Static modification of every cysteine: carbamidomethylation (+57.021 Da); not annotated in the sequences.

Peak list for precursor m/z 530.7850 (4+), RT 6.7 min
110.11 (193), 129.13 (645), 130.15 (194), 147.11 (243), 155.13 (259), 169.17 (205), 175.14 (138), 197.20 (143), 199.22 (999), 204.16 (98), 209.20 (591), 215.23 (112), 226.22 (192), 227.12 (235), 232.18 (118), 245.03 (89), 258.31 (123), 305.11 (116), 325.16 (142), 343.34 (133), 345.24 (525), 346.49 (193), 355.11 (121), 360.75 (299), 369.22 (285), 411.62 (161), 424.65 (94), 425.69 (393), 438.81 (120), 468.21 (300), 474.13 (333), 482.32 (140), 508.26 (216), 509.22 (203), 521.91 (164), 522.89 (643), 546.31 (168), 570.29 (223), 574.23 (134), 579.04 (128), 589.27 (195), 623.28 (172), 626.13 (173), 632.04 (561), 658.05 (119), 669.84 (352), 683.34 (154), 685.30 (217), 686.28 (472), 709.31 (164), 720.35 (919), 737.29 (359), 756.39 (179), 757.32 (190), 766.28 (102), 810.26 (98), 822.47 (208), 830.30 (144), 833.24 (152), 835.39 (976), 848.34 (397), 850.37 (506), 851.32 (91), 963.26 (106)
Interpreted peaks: immonium H = 110.11, y1-H2O+ = 129.13, y1+ = 147.11, a2+ = 199.22, y3++ = 204.16, b2-H2O+ = 209.20, b2+ = 227.12, y6++ = 360.75, b8++ = 482.32, y4+ = 508.26, y9++ = 522.89, y5+ = 623.28, y16+++ = 632.04, y17+++ = 669.84, y6+ = 720.35, y7+ = 848.34
Call: LLQADREHLPVKPDTMEK (confidence 0.99)
Elemental formula: C92H154N26O29S | Explained intensity: 40% | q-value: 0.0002 | Neutral mass: 2119.111 Da | Residues whose order the peaks leave open: Q3-H8, P10-V11, M16-E17

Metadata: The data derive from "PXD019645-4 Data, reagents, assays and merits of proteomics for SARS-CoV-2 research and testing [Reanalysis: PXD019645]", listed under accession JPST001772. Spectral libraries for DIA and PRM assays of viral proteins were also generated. Cell lysates digested, fractionated, analysed by LC-MS/MS on an Orbitrap Fusion Lumos. Digestion enzyme: trypsin. The peptides were measured on Orbitrap Fusion Lumos. Fragment masses are of low resolution, good to about 0.5 m/z.